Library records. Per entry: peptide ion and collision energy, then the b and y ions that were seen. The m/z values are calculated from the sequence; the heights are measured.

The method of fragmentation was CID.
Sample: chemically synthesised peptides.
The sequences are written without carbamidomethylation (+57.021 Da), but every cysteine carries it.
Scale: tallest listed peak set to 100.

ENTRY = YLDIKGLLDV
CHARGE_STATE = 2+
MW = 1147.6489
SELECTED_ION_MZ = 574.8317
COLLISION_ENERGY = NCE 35
|m/z|INTENSITY|assignment|
|:-:|:-:|:-:|
|233.113|20|y2|
|277.155|34|b2|
|346.197|6|y3|
|392.182|18|b3|
|402.237|1|b7++|
|436.758|2|y8++|
|458.779|5|b8++|
|459.281|8|y4|
|493.300|3|y9++|
|505.266|11|b4|
|516.303|71|y5|
|633.361|6|b5|
|644.398|22|y6|
|757.482|12|y7|
|803.466|16|b7|
|872.509|100|y8|
|916.550|41|b8|
|985.593|3|y9|
|1031.577|18|b9|

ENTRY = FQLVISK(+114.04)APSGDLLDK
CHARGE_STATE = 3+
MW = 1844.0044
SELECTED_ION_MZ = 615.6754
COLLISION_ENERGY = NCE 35
|m/z|INTENSITY|assignment|
|:-:|:-:|:-:|
|262.140|1|y2|
|276.134|18|b2|
|330.682|2|y6++|
|375.224|1|y3|
|389.218|12|b3|
|422.724|36|y8++|
|458.243|7|y9++|
|465.774|5|b7++|
|488.287|13|b4|
|501.293|6|b8++|
|579.312|6|y10++|
|593.335|1|b10++|
|601.371|11|b5|
|603.335|2|y5|
|622.828|9|y11++|
|660.356|5|y6|
|679.370|33|y12++|
|688.403|5|b6|
|728.904|38|y13++|
|747.388|6|y7|
|785.446|100|y14++|
|844.441|55|y8|
|849.957|2|b15++|
|915.478|7|y9|
|930.541|2|b7|
|1001.578|9|b8|

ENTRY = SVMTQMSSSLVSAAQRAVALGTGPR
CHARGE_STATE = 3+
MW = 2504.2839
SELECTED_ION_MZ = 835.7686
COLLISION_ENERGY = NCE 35
|m/z|INTENSITY|assignment|
|:-:|:-:|:-:|
|272.172|2|y2|
|318.148|5|b3|
|329.193|4|y3|
|385.730|2|y8++|
|419.196|9|b4|
|430.241|4|y4|
|487.262|9|y5|
|499.299|2|y10++|
|547.254|11|b5|
|563.328|9|y11++|
|598.847|16|y12++|
|600.346|11|y6|
|634.365|13|y13++|
|671.383|81|y7|
|678.295|51|b6|
|727.415|27|y15++|
|765.327|18|b7|
|770.452|12|y8|
|783.957|21|y16++|
|827.473|38|y17++|
|841.489|3|y9|
|852.359|7|b8|
|868.427|8|b17++|
|870.989|40|y18++|
|914.505|94|y19++|
|917.961|15|b18++|
|939.391|10|b9|
|953.480|16|b19++|
|980.026|100|y20++|
|997.590|9|y10|
|1010.022|11|b20++|
|1038.532|9|b21++|
|1044.055|53|y21++|
|1052.475|15|b10|
|1089.056|12|b22++|
|1094.579|87|y22++|
|1117.567|6|b23++|
|1125.649|7|y11|
|1151.543|26|b11|
|1160.099|60|y23++|
|1166.093|18|b24++|
|1196.686|2|y12|
|1209.633|2|y24++|
|1238.576|2|b12|
|1267.723|1|y13|
|1309.613|2|b13|
|1380.650|1|b14|
|1453.823|1|y15|

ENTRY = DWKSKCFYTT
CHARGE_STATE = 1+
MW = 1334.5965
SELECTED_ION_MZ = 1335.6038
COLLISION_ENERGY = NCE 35
|m/z|INTENSITY|assignment|
|:-:|:-:|:-:|
|384.177|2|y3|
|430.208|14|b3|
|517.241|51|b4|
|531.245|14|y4|
|645.336|44|b5|
|691.276|8|y5|
|805.366|27|b6|
|819.371|46|y6|
|906.403|92|y7|
|952.435|75|b7|
|1034.498|53|y8|
|1115.498|100|b8|
|1216.546|63|b9|
|1220.577|75|y9|

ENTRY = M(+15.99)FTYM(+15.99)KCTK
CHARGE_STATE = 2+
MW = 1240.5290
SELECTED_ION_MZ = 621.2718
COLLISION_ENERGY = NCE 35
|m/z|INTENSITY|assignment|
|:-:|:-:|:-:|
|248.160|11|y2|
|268.647|5|y4++|
|295.111|49|b2|
|396.159|24|b3|
|408.191|43|y3|
|423.696|4|y6++|
|474.220|47|y7++|
|497.695|3|b7++|
|536.286|34|y4|
|548.219|41|b8++|
|559.222|7|b4|
|683.321|36|y5|
|706.258|9|b5|
|834.352|8|b6|
|846.385|73|y6|
|947.432|100|y7|
|994.383|9|b7|
|1094.501|9|y8|
|1095.431|23|b8|

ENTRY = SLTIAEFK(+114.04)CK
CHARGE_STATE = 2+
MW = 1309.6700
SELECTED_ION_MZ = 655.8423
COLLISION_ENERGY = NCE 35
|m/z|INTENSITY|assignment|
|:-:|:-:|:-:|
|201.123|3|b2|
|302.171|17|b3|
|307.143|13|y2|
|415.255|9|b4|
|448.718|6|y6++|
|486.292|12|b5|
|505.260|8|y7++|
|549.281|30|y3|
|555.784|99|y8++|
|582.790|2|b9++|
|612.326|4|y9++|
|615.335|7|b6|
|696.350|49|y4|
|762.403|5|b7|
|825.392|59|y5|
|896.429|100|y6|
|1004.541|12|b8|
|1009.514|20|y7|
|1110.561|19|y8|
|1164.572|10|b9|

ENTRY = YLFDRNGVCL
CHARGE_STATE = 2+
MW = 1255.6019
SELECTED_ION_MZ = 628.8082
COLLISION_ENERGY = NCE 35
|m/z|INTENSITY|assignment|
|:-:|:-:|:-:|
|277.155|21|b2|
|292.133|54|y2|
|391.201|3|y3|
|424.223|4|b3|
|448.222|2|y4|
|483.246|6|b8++|
|490.735|24|y8++|
|539.250|6|b4|
|547.277|7|y9++|
|562.265|5|y5|
|563.261|37|b9++|
|695.351|9|b5|
|718.366|9|y6|
|809.394|8|b6|
|833.393|19|y7|
|866.416|6|b7|
|965.484|100|b8|
|980.462|67|y8|
|1093.546|2|y9|
|1125.515|2|b9|

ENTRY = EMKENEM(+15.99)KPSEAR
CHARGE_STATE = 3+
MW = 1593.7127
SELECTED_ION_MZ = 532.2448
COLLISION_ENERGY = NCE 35
|m/z|INTENSITY|assignment|
|:-:|:-:|:-:|
|246.156|100|y2|
|417.711|71|y7++|
|539.253|14|y9++|
|559.283|86|y5|
|603.775|29|y10++|
|667.822|43|y11++|
|675.289|43|b11++|

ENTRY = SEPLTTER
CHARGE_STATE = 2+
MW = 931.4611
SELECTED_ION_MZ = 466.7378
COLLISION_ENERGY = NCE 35
|m/z|INTENSITY|assignment|
|:-:|:-:|:-:|
|217.082|15|b2|
|358.701|100|y6++|
|405.209|1|y3|
|427.219|1|b4|
|506.257|2|y4|
|716.394|42|y6|

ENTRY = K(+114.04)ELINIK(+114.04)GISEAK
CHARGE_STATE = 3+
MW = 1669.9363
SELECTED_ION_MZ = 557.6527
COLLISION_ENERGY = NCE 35
|m/z|INTENSITY|assignment|
|:-:|:-:|:-:|
|218.150|14|y2|
|299.682|2|b4++|
|347.193|3|y3|
|356.703|3|b5++|
|372.188|6|b2|
|413.245|5|b6++|
|423.738|31|y7++|
|434.225|19|y4|
|480.280|16|y8++|
|485.272|8|b3|
|534.314|45|b7++|
|537.301|21|y9++|
|547.309|9|y5|
|593.843|5|y10++|
|598.356|18|b4|
|604.330|100|y6|
|619.367|10|b9++|
|650.385|9|y11++|
|662.883|4|b10++|
|712.399|21|b5|
|714.906|2|y12++|
|727.404|12|b11++|
|762.923|8|b12++|
|825.483|27|b6|
|846.468|16|y7|
|959.552|1|y8|

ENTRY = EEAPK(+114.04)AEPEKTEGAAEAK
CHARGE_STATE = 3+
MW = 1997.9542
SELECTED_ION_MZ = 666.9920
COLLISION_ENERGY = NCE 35
|m/z|INTENSITY|assignment|
|:-:|:-:|:-:|
|218.150|7|y2|
|452.740|7|y9++|
|546.288|19|y6|
|565.788|100|y11++|
|630.309|26|y12++|
|675.331|7|y7|
|727.344|11|b12++|
|776.378|11|y8|
|786.897|7|y14++|
|835.423|48|y15++|
|870.942|15|y16++|
|891.413|7|b16++|